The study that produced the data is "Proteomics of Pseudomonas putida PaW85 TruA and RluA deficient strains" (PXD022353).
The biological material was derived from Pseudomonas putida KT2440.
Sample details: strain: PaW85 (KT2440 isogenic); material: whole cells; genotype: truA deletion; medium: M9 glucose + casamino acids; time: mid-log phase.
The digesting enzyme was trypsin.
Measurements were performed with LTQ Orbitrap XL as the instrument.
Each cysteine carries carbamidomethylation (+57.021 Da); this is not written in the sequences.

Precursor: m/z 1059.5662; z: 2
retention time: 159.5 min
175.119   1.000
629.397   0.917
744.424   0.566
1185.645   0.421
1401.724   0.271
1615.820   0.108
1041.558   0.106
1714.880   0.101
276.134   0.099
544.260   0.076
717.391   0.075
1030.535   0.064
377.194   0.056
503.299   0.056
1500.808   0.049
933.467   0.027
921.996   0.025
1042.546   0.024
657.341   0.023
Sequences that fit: {"FQKVDVSEPSVEDTVGILR": "90%"}
Modified residues: none | Formula: C93H152N24O32 | Theoretical neutral mass: 2117.1004 Da | Matched intensity: 56% | Backbone bonds with an ion: 8 of 18 | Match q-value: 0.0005 | From protein: ATP-dependent serine protease (clpA, Q88FS5) | Observed mass: 2117.118 Da | Stretches of unproven order: F1-Q2, S7-E8, S10-L18
Ions assigned:
175.119   1.000 "y1"
629.397   0.917 "n/a"
744.424   0.566 "n/a"
1185.645   0.421 "y11"
1401.724   0.271 "y13"
1615.820   0.108 "y15"
1041.558   0.106 "n/a"
1714.880   0.101 "y16"
276.134   0.099 "b2"
544.260   0.076 "n/a"
717.391   0.075 "b6"
1030.535   0.064 "b9"
377.194   0.056 "n/a"
503.299   0.056 "b4"
1500.808   0.049 "y14"
933.467   0.027 "b8"
921.996   0.025 "y17^2+"
1042.546   0.024 "n/a"
657.341   0.023 "n/a"